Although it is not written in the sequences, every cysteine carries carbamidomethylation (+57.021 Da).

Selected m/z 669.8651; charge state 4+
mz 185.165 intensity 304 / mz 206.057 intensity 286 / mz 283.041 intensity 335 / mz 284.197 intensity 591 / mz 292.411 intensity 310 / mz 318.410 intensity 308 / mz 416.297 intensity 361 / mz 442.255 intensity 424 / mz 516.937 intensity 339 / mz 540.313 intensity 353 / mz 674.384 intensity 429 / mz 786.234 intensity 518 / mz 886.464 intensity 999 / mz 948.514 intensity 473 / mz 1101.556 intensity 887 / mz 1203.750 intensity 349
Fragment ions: 886.464 = y7 | 1101.556 = y9 | 284.197 = b3 | 674.384 = y5 | 416.297 = y3
Interpretation: VALVDAGGVMHLVSILSQPDEELRK, probability 60%
Measured neutral mass: 2675.431 Da

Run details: The sample under study is from Sparus aurata. Peptides were produced with trypsin as the protease. The measurements were made on Q Exactive.